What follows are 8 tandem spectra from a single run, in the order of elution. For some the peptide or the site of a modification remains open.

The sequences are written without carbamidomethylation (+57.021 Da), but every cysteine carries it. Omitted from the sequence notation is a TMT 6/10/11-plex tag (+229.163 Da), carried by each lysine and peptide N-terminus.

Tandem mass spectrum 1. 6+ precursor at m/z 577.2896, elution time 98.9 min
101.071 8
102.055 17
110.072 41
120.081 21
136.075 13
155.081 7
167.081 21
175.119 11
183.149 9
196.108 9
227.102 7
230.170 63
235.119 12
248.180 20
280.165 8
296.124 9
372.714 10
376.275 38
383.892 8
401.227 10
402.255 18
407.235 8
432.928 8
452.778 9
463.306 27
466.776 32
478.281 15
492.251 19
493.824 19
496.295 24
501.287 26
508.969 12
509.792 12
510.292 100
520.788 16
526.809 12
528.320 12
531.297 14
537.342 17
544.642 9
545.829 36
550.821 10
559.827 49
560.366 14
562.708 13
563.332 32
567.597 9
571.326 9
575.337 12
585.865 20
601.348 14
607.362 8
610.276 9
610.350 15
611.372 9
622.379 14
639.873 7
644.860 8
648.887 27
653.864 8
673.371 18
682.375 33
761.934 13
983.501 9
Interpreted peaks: 376.275 y1 | 463.306 y2 | 560.366 y3 | 402.255 b3^2 | 466.776 b4^2 | 510.292 b5^2 | 559.827 b6^2 | 610.350 b7^2 | 653.864 b8^2 | 682.375 b9^2 | 493.824 y5-98^2 | 537.342 y6-98^2 | 585.865 y7-98^2 | 501.287 b5-18^2 | 550.821 b6-18^2 | 601.348 b7-18^2 | 644.860 b8-18^2 | 673.371 b9-18^2 | 155.081 GP internal | 227.102 PE internal | 102.055 immonium E | 230.170 whole tag
Ranking:
1. DKTESVTSGPLS(+79.97)PEGS(+79.97)PSKS(+79.97)PSK (prob. 40%)
2. DKTESVTS(+79.97)GPLS(+79.97)PEGSPSKS(+79.97)PSK (prob. 15%)
3. DKTESVTS(+79.97)GPLSPEGS(+79.97)PSKS(+79.97)PSK (prob. 15%)
4. DKTES(+79.97)VTSGPLS(+79.97)PEGSPSKS(+79.97)PSK (prob. 10%)

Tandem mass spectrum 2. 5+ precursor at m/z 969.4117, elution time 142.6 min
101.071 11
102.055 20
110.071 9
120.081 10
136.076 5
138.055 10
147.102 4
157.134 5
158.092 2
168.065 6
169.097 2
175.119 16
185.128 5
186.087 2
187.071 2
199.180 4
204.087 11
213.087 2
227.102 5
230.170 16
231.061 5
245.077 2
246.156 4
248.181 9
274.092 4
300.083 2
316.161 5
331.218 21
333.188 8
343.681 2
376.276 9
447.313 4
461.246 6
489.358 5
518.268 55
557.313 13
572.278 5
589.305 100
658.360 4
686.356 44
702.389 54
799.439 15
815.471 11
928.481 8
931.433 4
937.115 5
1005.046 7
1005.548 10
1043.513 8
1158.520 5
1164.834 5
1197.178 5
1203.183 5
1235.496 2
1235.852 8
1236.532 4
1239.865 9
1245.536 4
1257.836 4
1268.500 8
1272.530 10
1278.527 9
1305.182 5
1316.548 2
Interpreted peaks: 175.119 y1 | 246.156 y2 | 333.188 y3 | 461.246 y4 | 518.268 y5 | 589.305 y6 | 702.389 y7 | 815.471 y8 | 331.218 b1 | 557.313 b3 | 686.356 b4 | 799.439 b5 | 928.481 b6 | 1043.513 b7 | 158.092 y1-17 | 316.161 y3-17 | 572.278 y6-17 | 658.360 a4 | 157.134 IA-28 internal | 185.128 IA internal | 186.087 GQ internal | 227.102 PE internal | 231.061 DD internal | 245.077 ED internal | 101.071 immonium Q | 102.055 immonium E | 120.081 immonium F | 136.076 immonium Y | 230.170 whole tag
Ranking:
1. TPEELEDDS(+79.97)DFEQEDYDVRS(+79.97)RTS(+79.97)VQTEDDQLIAGQSAR (prob. 10%)
2. TPEELEDDS(+79.97)DFEQEDYDVRSRTS(+79.97)VQT(+79.97)EDDQLIAGQSAR (prob. 10%)
3. TPEELEDDS(+79.97)DFEQEDYDVRS(+79.97)RTSVQT(+79.97)EDDQLIAGQSAR (prob. 5%)
4. TPEELEDDS(+79.97)DFEQEDYDVRSRT(+79.97)S(+79.97)VQTEDDQLIAGQSAR (prob. 5%)

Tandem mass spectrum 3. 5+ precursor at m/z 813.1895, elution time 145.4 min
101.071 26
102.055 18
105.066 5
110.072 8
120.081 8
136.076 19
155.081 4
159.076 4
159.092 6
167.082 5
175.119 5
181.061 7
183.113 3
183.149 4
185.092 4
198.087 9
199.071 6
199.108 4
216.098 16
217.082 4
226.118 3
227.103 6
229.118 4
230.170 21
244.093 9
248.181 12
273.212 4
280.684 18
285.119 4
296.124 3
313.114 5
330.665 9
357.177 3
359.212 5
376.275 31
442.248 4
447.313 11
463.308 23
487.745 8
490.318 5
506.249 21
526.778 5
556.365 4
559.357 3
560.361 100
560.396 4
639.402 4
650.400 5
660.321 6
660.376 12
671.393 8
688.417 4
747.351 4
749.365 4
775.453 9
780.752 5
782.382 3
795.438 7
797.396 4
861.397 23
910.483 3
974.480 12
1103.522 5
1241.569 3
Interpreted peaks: 376.275 y1 | 463.308 y2 | 560.361 y3 | 280.684 y3^2 | 688.417 y4 | 775.453 y5 | 359.212 b1 | 506.249 b2 | 660.321 b4 | 747.351 b5 | 861.397 b6 | 974.480 b7 | 1103.522 b8 | 671.393 y4-17 | 442.248 b2-64 | 797.396 b6-64 | 910.483 b7-64 | 155.081 PG internal | 159.076 SA internal | 167.082 PS-18 internal | 185.092 PS internal | 198.087 QS-18 internal | 199.108 PE-28 internal | 216.098 QS internal | 226.118 QP internal | 227.103 PE internal | 229.118 EV internal | 244.093 DQ internal | 357.177 NIE internal | 101.071 immonium Q | 102.055 immonium E | 230.170 whole tag
Ranking:
1. EM(+15.99)PGSNIES(+79.97)S(+79.97)PEVEERPAVLSALDQSQSQPSK picked at isotope +1 (prob. 25%)
2. EM(+15.99)PGSNIESS(+79.97)PEVEERPAVLS(+79.97)ALDQSQSQPSK picked at isotope +1 (prob. 20%)
3. EM(+15.99)PGSNIESS(+79.97)PEVEERPAVLSALDQS(+79.97)QSQPSK picked at isotope +1 (prob. 20%)
4. EM(+15.99)PGSNIES(+79.97)SPEVEERPAVLSALDQS(+79.97)QSQPSK picked at isotope +1 (prob. 5%)

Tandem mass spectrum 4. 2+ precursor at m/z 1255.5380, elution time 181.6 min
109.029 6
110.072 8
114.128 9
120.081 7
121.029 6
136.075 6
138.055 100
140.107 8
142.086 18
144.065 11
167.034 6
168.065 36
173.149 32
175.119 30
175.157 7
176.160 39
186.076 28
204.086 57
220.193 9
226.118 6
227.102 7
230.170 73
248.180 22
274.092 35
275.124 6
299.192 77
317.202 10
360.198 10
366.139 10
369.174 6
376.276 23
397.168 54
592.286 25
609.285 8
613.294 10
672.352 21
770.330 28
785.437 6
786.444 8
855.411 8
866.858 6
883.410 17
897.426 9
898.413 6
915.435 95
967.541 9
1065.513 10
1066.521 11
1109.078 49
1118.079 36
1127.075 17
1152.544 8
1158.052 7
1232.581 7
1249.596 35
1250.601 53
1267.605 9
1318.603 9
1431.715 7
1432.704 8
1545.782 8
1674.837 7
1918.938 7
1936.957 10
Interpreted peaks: 175.119 y1 | 360.198 y3 | 592.286 y5 | 915.435 y8 | 397.168 b1 | 770.330 b4 | 883.410 b5 | 897.426 y8-18 | 898.413 y8-17 | 1152.544 y11-98 | 1249.596 y12-98 | 672.352 b4-98 | 785.437 b5-98 | 1065.513 b7-98 | 369.174 a1 | 613.294 a3 | 120.081 immonium F | 230.170 whole tag | 1066.521 b7-98+i | 1250.601 y12-98+i
Ranking:
1. S(+79.97)PFEIIS(+79.97)PPAS(+79.97)PPEMTGQR (prob. 98%)
Chemical formula: C98[13C]4H164N24[15N]O40P3S; Cleavages seen: 7 of 18; Taxon: Mus musculus; Order not fixed by the main ion series: P2-E4, I6-S11, P12-E14, M15-T16, G17-Q18

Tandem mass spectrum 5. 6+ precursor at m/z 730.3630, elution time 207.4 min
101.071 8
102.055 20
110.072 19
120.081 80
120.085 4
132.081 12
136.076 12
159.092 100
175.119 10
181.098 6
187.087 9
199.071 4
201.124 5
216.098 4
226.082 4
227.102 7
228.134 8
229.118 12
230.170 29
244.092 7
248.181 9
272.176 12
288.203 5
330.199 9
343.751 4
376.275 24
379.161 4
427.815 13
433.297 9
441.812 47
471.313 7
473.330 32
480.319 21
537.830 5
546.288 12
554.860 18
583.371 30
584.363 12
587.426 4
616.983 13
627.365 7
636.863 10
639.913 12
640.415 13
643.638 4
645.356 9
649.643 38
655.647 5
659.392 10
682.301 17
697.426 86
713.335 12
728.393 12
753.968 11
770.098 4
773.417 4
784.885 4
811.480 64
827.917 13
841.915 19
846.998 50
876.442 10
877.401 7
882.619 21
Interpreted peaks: 376.275 y1 | 473.330 y2 | 480.319 y4^2 | 537.830 y5^2 | 587.426 b1 | 343.751 b2^2 | 882.619 b4 | 441.812 b4^2 | 554.860 b6^2 | 583.371 b7^2 | 639.913 b8^2 | 697.426 b9^2 | 753.968 b10^2 | 811.480 b11^2 | 846.998 b12^2 | 471.313 y4-18^2 | 636.863 y7-98^2 | 784.885 y9-98^2 | 433.297 b4-17^2 | 201.124 LD-28 internal | 216.098 NE-28 internal | 226.082 NE-18 internal | 227.102 PE internal | 228.134 IN internal | 229.118 LD internal | 244.092 NE internal | 584.363 EKP internal | 102.055 immonium E | 159.092 immonium W | 230.170 whole tag | 640.415 b8^2+i
Ranking:
1. KVPVPEGLDLDAWINEPPS(+79.97)DS(+79.97)ES(+79.97)EDEKPK (prob. 80%)

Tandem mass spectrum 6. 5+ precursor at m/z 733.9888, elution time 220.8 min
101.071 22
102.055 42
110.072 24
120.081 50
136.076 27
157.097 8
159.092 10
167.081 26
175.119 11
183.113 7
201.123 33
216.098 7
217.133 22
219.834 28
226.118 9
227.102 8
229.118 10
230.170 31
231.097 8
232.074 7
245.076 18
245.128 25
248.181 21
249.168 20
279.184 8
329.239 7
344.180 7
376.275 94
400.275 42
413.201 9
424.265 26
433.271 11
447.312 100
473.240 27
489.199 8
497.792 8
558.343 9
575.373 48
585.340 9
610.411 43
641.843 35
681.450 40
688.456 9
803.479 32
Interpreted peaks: 376.275 y1 | 447.312 y2 | 575.373 y3 | 688.456 y4 | 803.479 y5 | 329.239 b1 | 400.275 b2 | 610.411 b4 | 681.450 b5 | 558.343 y3-17 | 585.340 y9-18^2 | 183.113 SL-18 internal | 201.123 SL internal | 217.133 PF-28 internal | 227.102 EP internal | 229.118 ID internal | 231.097 TE internal | 245.076 ED internal | 245.128 PF internal | 413.201 PSID internal | 473.240 PFID internal | 101.071 immonium Q | 102.055 immonium E | 120.081 immonium F | 230.170 whole tag
Ranking:
1. VAPLAT(+79.97)TEDSLASIPFIDEPTSPSIDLQAK picked at isotope +1 (prob. 45%)
2. VAPLATT(+79.97)EDSLASIPFIDEPTSPSIDLQAK picked at isotope +1 (prob. 30%)
3. VAPLATTEDSLASIPFIDEPTS(+79.97)PSIDLQAK picked at isotope +1 (prob. 10%)
Taxon: Mus musculus

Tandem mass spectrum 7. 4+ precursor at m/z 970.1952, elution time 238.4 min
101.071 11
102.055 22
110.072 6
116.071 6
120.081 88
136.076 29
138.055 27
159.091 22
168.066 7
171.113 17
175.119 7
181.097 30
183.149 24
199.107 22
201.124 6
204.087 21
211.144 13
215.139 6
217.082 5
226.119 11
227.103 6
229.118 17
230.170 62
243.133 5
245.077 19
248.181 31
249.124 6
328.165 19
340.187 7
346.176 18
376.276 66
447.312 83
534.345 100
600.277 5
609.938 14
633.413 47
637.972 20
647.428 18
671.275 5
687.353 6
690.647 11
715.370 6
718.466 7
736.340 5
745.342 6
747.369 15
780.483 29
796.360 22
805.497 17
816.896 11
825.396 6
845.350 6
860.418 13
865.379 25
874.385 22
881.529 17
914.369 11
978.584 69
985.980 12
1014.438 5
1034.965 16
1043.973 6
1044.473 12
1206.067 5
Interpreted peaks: 376.276 y1 | 447.312 y2 | 534.345 y3 | 633.413 y4 | 780.483 y5 | 881.529 y6 | 978.584 y7 | 845.350 b9^2 | 796.360 b9-98^2 | 171.113 PT-28 internal | 181.097 PT-18 internal | 183.149 PI-28 internal | 199.107 PT internal | 201.124 ID-28 internal | 211.144 PI internal | 215.139 IE-28 internal | 217.082 DE-28 internal | 229.118 ID internal | 243.133 IE internal | 245.077 DE internal | 249.124 TF internal | 328.165 FPT-18 internal | 340.187 PIE internal | 346.176 FPT internal | 102.055 immonium E | 120.081 immonium F | 230.170 whole tag
Ranking:
1. M(+15.99)KES(+79.97)ET(+79.97)FSDSS(+79.97)PIEIIDEFPTFVSAK (prob. 30%)
2. M(+15.99)KES(+79.97)ETFS(+79.97)DSS(+79.97)PIEIIDEFPTFVSAK (prob. 25%)
3. M(+15.99)KESET(+79.97)FS(+79.97)DSS(+79.97)PIEIIDEFPTFVSAK (prob. 20%)
4. M(+15.99)KES(+79.97)ET(+79.97)FSDS(+79.97)SPIEIIDEFPTFVSAK (prob. 5%)

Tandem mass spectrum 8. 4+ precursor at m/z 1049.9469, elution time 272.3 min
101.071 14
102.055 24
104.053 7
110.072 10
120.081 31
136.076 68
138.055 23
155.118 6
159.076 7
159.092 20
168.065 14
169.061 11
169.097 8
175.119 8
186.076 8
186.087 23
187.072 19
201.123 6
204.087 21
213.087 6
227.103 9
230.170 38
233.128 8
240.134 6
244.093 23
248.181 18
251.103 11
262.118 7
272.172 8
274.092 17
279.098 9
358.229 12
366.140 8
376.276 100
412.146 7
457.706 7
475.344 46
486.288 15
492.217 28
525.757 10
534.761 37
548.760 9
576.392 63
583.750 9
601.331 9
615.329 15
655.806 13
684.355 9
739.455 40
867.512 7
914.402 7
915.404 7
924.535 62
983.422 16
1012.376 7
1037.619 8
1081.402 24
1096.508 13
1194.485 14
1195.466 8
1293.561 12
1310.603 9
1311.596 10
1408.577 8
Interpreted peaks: 376.276 y1 | 475.344 y2 | 576.392 y3 | 739.455 y4 | 867.512 y5 | 924.535 y6 | 1037.619 y7 | 358.229 b1 | 486.288 b2 | 615.329 b3 | 1012.376 b6 | 684.355 b4-98 | 914.402 b6-98 | 1081.402 b7-98 | 1194.485 b8-98 | 1293.561 b9-98 | 1408.577 b10-98 | 159.076 GE-28 internal | 169.061 GE-18 internal | 186.087 GQ internal | 187.072 GE internal | 201.123 TV internal | 244.093 NE internal | 251.103 DY-28 internal | 262.118 FN internal | 279.098 DY internal | 101.071 immonium Q | 102.055 immonium E | 120.081 immonium F | 136.076 immonium Y | 230.170 whole tag | 915.404 b6-98+i
Ranking:
1. QQES(+79.97)DDS(+79.97)LVDYGEGGEGQFNEDGS(+79.97)FIGQYTVK (prob. 55%)
2. QQES(+79.97)DDS(+79.97)LVDY(+79.97)GEGGEGQFNEDGSFIGQYTVK (prob. 45%)
Taxon: Mus musculus

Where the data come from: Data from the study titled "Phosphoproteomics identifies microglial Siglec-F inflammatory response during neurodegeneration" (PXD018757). The biological material was derived from Mus musculus. Conditions of this sample: method: TMT labelled, phosphopeptide enrichment, LC-MS/MS. Enzyme: trypsin. Precursors were fragmented using HCD.